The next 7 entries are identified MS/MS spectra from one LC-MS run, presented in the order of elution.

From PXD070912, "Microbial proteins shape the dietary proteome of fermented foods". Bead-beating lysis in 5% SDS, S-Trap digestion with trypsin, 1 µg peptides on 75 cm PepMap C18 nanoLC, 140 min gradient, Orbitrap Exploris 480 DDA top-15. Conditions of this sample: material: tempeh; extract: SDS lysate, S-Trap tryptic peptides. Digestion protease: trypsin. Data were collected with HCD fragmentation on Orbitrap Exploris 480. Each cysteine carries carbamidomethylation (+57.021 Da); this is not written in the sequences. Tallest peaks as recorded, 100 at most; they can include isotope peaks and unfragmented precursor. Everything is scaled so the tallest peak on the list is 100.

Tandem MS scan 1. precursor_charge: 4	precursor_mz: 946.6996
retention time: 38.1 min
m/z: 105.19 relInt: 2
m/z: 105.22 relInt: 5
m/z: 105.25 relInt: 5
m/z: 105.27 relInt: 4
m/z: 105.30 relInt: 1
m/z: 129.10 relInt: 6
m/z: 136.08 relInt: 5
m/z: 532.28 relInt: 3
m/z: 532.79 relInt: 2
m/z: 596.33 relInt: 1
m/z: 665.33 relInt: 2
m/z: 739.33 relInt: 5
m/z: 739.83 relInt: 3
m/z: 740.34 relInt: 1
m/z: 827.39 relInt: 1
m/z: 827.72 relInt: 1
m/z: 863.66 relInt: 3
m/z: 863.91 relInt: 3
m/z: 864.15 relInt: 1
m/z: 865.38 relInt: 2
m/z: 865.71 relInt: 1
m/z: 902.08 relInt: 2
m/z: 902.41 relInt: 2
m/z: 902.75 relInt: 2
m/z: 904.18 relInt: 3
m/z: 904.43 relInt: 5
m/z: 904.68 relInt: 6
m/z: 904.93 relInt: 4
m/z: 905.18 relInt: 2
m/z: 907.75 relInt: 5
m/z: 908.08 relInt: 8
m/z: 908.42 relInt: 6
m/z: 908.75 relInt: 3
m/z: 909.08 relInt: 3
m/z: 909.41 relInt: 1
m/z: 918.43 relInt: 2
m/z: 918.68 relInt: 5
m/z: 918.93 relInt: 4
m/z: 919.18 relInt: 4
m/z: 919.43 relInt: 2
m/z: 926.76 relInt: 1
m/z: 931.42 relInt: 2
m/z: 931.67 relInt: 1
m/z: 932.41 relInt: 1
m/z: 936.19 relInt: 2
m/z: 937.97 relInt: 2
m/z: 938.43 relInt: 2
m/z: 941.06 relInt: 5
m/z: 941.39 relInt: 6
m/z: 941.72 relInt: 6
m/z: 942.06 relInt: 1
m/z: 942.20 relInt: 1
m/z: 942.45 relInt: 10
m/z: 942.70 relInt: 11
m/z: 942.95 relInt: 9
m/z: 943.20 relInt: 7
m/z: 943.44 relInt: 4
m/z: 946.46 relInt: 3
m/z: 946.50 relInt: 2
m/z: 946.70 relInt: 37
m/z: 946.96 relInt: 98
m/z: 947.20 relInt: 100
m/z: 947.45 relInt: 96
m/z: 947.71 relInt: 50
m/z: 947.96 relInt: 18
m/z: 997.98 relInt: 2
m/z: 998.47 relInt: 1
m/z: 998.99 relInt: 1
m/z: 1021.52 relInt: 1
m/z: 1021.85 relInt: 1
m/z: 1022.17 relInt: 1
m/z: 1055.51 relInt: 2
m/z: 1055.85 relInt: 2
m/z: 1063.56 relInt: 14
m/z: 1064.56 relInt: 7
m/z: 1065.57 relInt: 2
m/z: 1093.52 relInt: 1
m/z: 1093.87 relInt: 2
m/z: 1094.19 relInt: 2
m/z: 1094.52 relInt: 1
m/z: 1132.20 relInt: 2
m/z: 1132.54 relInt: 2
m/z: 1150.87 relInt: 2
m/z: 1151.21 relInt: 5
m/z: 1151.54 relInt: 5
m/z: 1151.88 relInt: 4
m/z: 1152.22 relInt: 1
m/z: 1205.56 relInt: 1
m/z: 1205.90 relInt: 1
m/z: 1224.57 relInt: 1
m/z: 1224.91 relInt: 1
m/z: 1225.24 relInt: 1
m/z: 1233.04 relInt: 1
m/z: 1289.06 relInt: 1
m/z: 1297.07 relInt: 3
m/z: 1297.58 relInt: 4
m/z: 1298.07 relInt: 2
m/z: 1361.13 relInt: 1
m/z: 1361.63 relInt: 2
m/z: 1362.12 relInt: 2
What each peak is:
y11	1063.56
y11++	532.28
y12++	596.33
y19++	997.98
y30+++	1093.52
y32+++	1150.87
y33++++	904.18
y34++++	918.43
b23++	1297.07
b24++	1361.13
b24+++	907.75
y1-H2O	129.10
precursor-H2O++++	942.20
precursor-NH3++++	942.45
precursor++++	946.70
Y immonium	136.08
y11++ 13C	532.79
y33++++ 13C	904.43
y33++++ 13C2	904.68
y33++++ 13C3	904.93
b24+++ 13C	908.08
b24+++ 13C2	908.42
b24+++ 13C3	908.75
y34++++ 13C	918.68
y34++++ 13C2	918.93
y34++++ 13C3	919.18
precursor-NH3++++ 13C	942.70
precursor-NH3++++ 13C2	942.95
precursor-NH3++++ 13C3	943.20
precursor++++ 13C	946.96
precursor++++ 13C2	947.20
precursor++++ 13C3	947.45
y19++ 13C	998.47
y11 13C	1064.56
y11 13C2	1065.57
y30+++ 13C	1093.87
y30+++ 13C2	1094.19
y30+++ 13C3	1094.52
y32+++ 13C	1151.21
y32+++ 13C2	1151.54
y32+++ 13C3	1151.88
b23++ 13C	1297.58
b23++ 13C2	1298.07
b24++ 13C	1361.63
b24++ 13C2	1362.12
Leading candidate: LGYGDDTTEKTQTNHKEENTSNEKPSTITSATSAK
How sure: probable, 90%
Modified residues: none; Chemical formula: C155H251N45O65; Bond coverage: 7 of 34

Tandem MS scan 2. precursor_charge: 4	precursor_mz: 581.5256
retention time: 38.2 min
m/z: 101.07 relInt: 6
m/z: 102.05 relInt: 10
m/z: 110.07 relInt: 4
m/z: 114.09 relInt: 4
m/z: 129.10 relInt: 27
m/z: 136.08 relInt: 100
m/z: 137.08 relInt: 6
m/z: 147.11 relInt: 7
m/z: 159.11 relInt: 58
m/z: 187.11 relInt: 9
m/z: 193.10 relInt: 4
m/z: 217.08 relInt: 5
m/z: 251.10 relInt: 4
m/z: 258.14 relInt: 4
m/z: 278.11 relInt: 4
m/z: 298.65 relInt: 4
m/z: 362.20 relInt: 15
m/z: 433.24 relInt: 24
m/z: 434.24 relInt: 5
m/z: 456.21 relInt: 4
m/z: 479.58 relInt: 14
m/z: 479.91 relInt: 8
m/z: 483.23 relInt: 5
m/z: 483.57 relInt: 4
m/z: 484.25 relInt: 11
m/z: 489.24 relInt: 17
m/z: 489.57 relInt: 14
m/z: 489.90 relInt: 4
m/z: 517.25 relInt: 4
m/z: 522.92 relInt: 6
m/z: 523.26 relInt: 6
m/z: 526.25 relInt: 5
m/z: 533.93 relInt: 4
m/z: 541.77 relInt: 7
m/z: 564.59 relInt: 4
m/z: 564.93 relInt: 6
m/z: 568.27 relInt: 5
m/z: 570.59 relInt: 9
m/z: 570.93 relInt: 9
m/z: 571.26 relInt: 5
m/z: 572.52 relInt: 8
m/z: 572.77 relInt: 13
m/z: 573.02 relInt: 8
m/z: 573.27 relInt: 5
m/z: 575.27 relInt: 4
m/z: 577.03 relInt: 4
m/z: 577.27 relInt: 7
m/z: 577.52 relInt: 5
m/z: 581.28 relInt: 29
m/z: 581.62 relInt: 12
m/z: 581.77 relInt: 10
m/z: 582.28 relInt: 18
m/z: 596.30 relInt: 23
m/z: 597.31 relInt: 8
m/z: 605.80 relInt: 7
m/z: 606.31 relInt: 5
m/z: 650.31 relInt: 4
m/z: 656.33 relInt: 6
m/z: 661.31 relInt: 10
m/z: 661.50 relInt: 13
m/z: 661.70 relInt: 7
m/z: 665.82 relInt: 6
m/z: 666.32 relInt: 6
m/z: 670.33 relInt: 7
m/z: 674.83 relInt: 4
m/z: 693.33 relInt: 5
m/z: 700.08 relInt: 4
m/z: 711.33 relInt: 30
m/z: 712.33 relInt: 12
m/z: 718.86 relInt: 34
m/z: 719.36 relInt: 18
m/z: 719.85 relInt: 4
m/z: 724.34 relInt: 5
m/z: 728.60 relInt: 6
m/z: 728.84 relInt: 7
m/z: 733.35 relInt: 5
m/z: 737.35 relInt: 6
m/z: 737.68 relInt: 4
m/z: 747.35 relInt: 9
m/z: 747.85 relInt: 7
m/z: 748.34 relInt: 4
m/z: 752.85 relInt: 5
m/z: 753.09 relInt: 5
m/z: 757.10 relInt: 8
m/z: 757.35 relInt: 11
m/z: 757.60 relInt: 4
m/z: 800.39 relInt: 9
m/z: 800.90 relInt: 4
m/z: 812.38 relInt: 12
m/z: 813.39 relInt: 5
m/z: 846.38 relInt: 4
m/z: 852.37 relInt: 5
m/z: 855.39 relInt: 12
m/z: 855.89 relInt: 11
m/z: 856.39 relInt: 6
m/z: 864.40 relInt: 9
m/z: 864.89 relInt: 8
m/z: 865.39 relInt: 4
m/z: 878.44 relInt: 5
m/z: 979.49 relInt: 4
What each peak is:
y1	147.11
y3	362.20
y4	433.24
y5	596.30
y5++	298.65
y6	711.33
y7	812.38
b12++	674.83
b15++	864.40
y1-H2O	129.10
y2-NH3	258.14
y6-H2O	693.33
b4-H2O	456.21
b12-H2O++	665.82
b13-H2O++	747.35
b15-H2O++	855.39
a1	102.05
precursor-NH3++++	577.27
Q immonium	101.07
Y immonium	136.08
Y immonium 13C	137.08
y4 13C	434.24
precursor-NH3++++ 13C	577.52
y5 13C	597.31
b12-H2O++ 13C	666.32
y6 13C	712.33
b13-H2O++ 13C	747.85
b13-H2O++ 13C2	748.34
y7 13C	813.39
b15-H2O++ 13C	855.89
b15-H2O++ 13C2	856.39
b15++ 13C	864.89
b15++ 13C2	865.39
Leading candidate: ETKDKTMEKAGEYTDYASQK
How sure: probable, 90%
Modified residues: none; Chemical formula: C98H155N25O38S; Bond coverage: 7 of 19

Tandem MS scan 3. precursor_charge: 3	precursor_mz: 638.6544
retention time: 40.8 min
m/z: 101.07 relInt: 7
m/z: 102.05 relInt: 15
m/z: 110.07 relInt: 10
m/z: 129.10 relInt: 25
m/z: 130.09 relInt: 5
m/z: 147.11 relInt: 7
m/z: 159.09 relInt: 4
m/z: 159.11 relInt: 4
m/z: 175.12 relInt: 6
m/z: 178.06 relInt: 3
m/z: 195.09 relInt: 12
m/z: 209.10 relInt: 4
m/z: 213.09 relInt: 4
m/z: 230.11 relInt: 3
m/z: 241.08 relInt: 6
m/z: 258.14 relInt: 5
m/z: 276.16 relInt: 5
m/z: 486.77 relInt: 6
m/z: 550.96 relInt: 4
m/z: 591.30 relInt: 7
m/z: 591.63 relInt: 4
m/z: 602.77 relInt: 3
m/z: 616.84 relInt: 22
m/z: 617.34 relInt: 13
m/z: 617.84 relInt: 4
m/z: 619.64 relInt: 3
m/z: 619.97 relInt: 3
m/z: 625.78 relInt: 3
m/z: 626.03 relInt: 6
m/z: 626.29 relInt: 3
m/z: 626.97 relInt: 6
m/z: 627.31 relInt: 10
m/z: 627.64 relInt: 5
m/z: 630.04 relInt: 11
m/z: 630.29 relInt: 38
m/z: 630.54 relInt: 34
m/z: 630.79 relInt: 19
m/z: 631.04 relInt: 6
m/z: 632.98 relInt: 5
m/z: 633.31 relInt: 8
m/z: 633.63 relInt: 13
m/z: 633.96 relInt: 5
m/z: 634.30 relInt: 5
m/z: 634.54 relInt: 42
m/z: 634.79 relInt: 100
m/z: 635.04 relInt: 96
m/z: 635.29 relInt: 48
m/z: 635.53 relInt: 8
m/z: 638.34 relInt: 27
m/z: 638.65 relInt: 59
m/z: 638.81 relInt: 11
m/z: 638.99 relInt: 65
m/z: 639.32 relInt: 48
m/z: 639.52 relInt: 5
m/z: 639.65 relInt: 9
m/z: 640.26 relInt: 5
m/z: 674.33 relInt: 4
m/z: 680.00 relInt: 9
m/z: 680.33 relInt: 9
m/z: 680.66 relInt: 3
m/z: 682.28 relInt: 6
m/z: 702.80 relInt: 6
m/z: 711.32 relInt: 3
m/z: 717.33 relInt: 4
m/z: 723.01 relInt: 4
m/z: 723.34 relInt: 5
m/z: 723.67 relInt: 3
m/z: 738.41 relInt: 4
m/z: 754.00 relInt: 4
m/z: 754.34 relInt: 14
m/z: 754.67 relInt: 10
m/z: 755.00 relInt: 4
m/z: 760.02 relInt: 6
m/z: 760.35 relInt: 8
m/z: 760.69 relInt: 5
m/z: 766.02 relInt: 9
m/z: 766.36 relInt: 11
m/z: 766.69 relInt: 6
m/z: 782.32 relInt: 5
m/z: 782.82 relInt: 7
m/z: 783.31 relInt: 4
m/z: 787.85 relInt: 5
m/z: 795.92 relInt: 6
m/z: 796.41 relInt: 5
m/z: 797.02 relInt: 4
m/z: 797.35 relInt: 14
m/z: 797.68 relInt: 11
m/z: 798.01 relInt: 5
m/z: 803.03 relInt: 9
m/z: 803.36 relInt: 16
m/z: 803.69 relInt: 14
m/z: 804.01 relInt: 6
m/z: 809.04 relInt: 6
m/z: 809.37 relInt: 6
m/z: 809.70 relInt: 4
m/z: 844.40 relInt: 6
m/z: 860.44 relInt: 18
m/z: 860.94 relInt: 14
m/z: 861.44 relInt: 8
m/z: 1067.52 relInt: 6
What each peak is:
y1	175.12
y10++	616.84
y13++	795.92
y14++	860.44
b2	195.09
b6	682.28
precursor-NH3+++	632.98
precursor+++	638.65
E immonium	102.05
H immonium	110.07
y10++ 13C	617.34
y10++ 13C2	617.84
precursor+++ 13C	638.99
precursor+++ 13C2	639.32
precursor+++ 13C3	639.65
y13++ 13C	796.41
y14++ 13C	860.94
y14++ 13C2	861.44
Leading candidate: GHEDKDARDTLEMIKR
How sure: probable, 90%
Modified residues: none; Chemical formula: C78H132N26O28S; Bond coverage: 4 of 15

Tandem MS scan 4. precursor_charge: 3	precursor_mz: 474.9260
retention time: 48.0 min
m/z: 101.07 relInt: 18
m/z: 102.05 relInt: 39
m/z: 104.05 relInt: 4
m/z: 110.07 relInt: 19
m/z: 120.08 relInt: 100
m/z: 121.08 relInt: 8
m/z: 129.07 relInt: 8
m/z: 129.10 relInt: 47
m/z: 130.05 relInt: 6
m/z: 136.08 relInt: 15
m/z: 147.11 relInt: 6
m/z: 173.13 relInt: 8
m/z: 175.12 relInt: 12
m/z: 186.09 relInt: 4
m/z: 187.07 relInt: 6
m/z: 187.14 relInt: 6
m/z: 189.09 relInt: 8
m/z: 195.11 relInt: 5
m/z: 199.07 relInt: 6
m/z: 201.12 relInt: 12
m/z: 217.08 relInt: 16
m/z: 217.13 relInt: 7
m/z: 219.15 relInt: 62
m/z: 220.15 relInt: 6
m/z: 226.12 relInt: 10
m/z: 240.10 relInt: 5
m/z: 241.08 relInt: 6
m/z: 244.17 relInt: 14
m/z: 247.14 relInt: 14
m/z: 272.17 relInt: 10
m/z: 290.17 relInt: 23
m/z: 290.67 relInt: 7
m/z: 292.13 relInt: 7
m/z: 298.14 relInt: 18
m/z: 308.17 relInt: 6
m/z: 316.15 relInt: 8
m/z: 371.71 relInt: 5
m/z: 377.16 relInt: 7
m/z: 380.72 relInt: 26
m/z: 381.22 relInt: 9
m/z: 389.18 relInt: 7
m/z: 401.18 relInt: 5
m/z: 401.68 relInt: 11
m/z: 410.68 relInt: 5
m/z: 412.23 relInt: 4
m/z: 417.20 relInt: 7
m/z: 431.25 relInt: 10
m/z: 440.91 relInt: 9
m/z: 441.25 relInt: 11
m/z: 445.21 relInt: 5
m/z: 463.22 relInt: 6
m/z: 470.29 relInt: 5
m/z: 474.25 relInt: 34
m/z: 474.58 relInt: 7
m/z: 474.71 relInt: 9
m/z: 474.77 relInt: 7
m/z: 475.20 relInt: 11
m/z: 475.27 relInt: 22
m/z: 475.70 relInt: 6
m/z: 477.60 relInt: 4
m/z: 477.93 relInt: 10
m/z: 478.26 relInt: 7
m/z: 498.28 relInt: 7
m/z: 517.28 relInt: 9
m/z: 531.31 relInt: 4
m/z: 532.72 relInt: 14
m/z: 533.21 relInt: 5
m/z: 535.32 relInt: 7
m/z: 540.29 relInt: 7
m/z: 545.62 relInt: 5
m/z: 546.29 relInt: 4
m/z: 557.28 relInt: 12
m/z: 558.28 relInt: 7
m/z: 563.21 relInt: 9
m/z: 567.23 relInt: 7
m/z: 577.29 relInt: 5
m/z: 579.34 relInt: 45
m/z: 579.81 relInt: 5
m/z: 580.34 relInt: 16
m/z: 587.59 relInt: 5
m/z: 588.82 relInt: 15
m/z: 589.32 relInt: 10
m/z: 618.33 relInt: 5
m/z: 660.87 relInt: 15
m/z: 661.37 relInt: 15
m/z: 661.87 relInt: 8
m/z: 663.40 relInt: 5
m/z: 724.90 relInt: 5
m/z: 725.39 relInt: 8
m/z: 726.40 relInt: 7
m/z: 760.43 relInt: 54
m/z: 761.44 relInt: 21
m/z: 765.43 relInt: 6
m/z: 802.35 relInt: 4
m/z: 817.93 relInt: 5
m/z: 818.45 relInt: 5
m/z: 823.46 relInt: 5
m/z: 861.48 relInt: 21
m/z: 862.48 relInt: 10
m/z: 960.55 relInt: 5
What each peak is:
y1	147.11
y2	244.17
y4	535.32
y6	760.43
y6++	380.72
y7	861.48
y7++	431.25
y8	960.55
y9++	531.31
y10++	588.82
b2	247.14
b4	463.22
y1-H2O	129.10
y10-H2O++	579.81
b4-H2O	445.21
a2	219.15
int. VDT-H2O	298.14
int. VDT	316.15
int. PQY	389.18
int. DTVT	417.20
int. PQYK	517.28
Q immonium	101.07
F immonium	120.08
Y immonium	136.08
F immonium 13C	121.08
a2 13C	220.15
y6++ 13C	381.22
y10++ 13C	589.32
y6 13C	761.44
y7 13C	862.48
Leading candidate: FVDTVTPQYKPK
How sure: confident, 99%
Modified residues: none; Chemical formula: C67H103N15O19; Bond coverage: 8 of 11

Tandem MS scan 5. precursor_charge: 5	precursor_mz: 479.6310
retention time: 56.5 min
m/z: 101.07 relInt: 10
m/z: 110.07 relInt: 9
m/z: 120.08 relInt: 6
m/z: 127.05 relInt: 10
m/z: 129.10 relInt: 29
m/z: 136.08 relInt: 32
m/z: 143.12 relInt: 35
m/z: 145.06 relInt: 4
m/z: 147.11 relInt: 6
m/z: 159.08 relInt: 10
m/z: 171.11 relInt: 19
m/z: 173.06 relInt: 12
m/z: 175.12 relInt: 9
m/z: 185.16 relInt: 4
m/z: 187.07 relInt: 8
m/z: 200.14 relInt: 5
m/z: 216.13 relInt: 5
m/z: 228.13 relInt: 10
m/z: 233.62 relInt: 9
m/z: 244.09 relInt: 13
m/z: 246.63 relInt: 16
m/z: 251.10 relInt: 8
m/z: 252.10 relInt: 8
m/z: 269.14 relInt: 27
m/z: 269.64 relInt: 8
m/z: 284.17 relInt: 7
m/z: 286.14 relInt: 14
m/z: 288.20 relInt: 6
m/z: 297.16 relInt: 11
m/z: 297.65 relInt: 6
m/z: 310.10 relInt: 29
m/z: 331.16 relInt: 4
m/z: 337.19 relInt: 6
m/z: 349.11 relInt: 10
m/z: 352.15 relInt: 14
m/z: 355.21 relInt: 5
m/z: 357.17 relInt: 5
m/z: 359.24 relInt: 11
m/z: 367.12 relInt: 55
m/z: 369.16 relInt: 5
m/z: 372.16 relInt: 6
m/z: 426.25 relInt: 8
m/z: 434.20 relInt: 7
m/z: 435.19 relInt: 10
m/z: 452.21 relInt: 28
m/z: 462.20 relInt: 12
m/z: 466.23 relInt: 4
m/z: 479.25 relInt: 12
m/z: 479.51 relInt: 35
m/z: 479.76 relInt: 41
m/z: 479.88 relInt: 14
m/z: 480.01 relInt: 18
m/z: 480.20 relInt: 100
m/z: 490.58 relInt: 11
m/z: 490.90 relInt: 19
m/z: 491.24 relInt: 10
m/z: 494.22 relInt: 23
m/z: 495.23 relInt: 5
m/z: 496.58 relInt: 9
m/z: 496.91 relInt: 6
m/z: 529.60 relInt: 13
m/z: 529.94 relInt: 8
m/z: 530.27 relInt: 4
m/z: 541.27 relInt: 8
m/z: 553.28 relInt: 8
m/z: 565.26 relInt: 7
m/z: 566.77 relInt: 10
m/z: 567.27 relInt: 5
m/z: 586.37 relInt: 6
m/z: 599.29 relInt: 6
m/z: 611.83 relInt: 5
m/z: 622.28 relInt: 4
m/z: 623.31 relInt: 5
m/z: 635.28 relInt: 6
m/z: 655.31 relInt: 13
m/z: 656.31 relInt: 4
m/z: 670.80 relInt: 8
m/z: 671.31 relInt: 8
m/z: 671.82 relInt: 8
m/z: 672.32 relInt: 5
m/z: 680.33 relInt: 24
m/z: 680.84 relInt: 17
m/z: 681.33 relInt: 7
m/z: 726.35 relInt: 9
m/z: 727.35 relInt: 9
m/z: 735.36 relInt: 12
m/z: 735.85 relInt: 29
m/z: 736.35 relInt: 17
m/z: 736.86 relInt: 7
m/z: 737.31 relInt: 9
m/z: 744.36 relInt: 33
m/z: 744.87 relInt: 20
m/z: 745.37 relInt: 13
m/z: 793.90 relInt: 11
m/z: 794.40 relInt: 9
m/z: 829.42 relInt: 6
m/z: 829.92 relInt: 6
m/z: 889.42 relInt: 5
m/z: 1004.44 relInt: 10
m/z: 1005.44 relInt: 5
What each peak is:
y1	147.11
y2	284.17
y3	355.21
y4	426.25
y5	541.27
y6	655.31
y7	726.35
y8	889.42
y9	1004.44
y10++	566.77
y11++	623.31
y12++	680.33
y13++	744.36
y13+++	496.58
y14++	793.90
y14+++	529.60
y15++	829.42
y15+++	553.28
b2	216.13
b3	331.16
b4	494.22
b5	565.26
b6	622.28
b7	737.31
b7++	369.16
y1-H2O	129.10
y12-NH3++	671.82
y13-H2O++	735.36
y13-NH3++	735.85
a4	466.23
precursor++++	599.29
int. AGD	244.09
int. DAV	286.14
Q immonium	101.07
H immonium	110.07
Y immonium	136.08
b4 13C	495.23
y13+++ 13C	496.91
y14+++ 13C	529.94
y14+++ 13C2	530.27
y6 13C	656.31
y12-NH3++ 13C	672.32
y12++ 13C	680.84
y12++ 13C2	681.33
y13-NH3++ 13C	736.35
y13-NH3++ 13C2	736.86
y13++ 13C	744.87
y13++ 13C2	745.37
y14++ 13C	794.40
y15++ 13C	829.92
y9 13C	1005.44
Leading candidate: SKDYAGDAVQNIKDYANDAAHK
How sure: confident, 99%
Modified residues: none; Chemical formula: C102H156N30O37; Bond coverage: 20 of 21

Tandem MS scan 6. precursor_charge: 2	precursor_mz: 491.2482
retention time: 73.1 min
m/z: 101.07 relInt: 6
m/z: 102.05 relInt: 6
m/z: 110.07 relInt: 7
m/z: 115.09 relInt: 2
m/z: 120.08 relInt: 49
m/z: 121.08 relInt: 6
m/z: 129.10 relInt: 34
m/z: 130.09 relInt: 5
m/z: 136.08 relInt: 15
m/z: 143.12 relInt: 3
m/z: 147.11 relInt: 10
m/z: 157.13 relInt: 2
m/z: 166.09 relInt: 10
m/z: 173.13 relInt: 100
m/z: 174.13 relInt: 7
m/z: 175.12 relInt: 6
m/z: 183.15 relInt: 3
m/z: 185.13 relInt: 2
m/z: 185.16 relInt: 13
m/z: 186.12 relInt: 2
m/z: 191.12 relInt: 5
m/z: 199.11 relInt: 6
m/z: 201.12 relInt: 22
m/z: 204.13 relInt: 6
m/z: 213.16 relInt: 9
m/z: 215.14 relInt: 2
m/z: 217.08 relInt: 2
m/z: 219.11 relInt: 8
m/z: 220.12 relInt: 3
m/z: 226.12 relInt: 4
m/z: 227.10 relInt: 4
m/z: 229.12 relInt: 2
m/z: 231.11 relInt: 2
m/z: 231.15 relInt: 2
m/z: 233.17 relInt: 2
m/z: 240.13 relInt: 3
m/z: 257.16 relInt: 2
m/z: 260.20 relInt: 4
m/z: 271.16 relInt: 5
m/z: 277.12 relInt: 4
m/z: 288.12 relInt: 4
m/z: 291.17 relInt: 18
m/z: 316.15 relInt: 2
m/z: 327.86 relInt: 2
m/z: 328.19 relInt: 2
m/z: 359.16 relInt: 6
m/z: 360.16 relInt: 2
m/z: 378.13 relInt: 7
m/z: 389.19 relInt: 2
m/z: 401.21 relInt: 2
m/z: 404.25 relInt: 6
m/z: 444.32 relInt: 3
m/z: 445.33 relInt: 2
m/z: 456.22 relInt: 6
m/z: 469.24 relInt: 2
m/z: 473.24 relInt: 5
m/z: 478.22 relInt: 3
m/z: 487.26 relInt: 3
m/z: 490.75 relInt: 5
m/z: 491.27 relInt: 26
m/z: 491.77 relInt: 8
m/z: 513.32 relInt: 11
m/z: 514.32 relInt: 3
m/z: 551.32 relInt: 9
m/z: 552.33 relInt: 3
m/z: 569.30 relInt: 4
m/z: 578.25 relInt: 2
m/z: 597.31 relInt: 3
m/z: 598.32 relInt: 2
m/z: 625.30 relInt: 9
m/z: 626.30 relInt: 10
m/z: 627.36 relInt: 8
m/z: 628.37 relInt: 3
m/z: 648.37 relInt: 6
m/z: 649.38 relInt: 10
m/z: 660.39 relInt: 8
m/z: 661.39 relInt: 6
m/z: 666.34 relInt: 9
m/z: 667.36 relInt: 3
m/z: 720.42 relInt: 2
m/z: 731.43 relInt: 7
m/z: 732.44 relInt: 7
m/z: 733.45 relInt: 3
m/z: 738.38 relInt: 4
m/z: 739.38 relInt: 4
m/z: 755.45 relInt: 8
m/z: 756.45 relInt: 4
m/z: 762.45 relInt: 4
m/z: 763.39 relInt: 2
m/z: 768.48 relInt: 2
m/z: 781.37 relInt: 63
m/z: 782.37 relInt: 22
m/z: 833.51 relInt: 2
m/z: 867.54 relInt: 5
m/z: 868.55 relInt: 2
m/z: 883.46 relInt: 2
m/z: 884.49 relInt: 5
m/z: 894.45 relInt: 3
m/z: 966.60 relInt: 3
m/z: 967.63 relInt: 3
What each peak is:
y1	147.11
y2	204.13
y3	291.17
y4	404.25
y5	551.32
y6	666.34
y7	781.37
y8	894.45
b2	201.12
b3	316.15
y1-H2O	129.10
y1-NH3	130.09
y2-H2O	186.12
a2	173.13
int. LD	229.12
int. DDF	378.13
F immonium	120.08
F immonium 13C	121.08
a2 13C	174.13
y7 13C	782.37
Leading candidate: SLDDFLSGK
How sure: confident, 99%
Modified residues: none; Chemical formula: C43H68N10O16; Bond coverage: 8 of 8

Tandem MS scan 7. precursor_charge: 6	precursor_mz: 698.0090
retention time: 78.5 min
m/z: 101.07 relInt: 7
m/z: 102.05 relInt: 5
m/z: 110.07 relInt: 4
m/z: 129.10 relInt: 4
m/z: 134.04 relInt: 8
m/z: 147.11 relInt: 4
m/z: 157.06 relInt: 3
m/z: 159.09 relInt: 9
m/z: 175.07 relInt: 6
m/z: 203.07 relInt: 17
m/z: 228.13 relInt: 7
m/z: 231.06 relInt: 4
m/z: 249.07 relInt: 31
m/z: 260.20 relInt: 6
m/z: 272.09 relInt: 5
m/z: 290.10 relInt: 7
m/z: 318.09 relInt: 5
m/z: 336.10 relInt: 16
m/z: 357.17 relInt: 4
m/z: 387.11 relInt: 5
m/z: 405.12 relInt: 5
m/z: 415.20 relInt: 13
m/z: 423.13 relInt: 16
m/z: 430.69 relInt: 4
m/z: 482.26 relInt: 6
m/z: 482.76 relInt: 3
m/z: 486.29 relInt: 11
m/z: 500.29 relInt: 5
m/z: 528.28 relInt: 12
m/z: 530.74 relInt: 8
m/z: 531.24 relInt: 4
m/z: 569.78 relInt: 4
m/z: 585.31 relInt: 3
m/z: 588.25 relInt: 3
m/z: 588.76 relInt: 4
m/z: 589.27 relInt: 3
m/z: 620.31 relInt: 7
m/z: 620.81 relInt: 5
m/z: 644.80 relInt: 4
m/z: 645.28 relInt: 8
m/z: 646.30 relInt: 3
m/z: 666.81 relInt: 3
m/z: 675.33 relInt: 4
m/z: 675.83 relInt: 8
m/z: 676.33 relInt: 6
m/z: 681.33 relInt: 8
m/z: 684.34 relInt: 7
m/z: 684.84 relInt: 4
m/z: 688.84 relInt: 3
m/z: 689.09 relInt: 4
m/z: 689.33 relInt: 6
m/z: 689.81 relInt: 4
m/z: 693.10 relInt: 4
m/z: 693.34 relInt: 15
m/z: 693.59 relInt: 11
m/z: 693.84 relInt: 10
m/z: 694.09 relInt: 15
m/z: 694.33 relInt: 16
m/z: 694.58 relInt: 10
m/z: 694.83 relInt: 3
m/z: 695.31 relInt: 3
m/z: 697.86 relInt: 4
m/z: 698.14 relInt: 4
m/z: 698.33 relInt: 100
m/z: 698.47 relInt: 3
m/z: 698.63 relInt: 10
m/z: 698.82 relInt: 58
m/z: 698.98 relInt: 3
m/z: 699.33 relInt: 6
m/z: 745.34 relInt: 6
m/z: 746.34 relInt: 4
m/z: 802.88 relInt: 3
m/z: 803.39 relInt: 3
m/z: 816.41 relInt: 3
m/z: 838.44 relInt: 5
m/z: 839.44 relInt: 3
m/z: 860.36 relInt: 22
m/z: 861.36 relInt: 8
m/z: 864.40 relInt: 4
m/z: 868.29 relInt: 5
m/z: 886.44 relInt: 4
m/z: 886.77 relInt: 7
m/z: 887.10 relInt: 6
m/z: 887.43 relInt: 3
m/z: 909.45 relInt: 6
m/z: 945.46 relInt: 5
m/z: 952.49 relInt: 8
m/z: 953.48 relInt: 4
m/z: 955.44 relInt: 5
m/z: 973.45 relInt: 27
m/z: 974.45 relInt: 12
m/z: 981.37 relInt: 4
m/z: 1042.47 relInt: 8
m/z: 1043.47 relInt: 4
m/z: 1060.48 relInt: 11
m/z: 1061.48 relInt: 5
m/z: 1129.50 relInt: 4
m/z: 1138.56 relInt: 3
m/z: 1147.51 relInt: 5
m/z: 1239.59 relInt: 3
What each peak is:
y1	147.11
y2	260.20
y4	486.29
y7	838.44
y8	952.49
y9	1138.56
y9++	569.78
y10++	620.31
y11++	684.34
y23+++	886.44
b2	228.13
b3	357.17
y1-H2O	129.10
y11-H2O++	675.33
y11-NH3++	675.83
Q immonium	101.07
E immonium	102.05
H immonium	110.07
W immonium	159.09
y10++ 13C	620.81
y11-NH3++ 13C	676.33
y11++ 13C	684.84
y7 13C	839.44
y23+++ 13C	886.77
y23+++ 13C2	887.10
y23+++ 13C3	887.43
y8 13C	953.48
Leading candidate: LNECQLNNLNALEPDHRVESEGGLIQTWNSQHPELK
How sure: probable, 90%
Modified residues: only the fixed ones; Chemical formula: C178H280N54O61S; Bond coverage: 11 of 35
Probably mixed in: LGPM(+15.99)IGCDLSSDD/2 at m/z 698.29, with y1 134.04, y2 249.07, y3 336.10, b4 415.20, y4 423.13, b5 528.28, b6 585.31, b7 745.34, b8 860.36, y8 868.29, b9 973.45, y9 981.37, b10 1060.48, b11 1147.51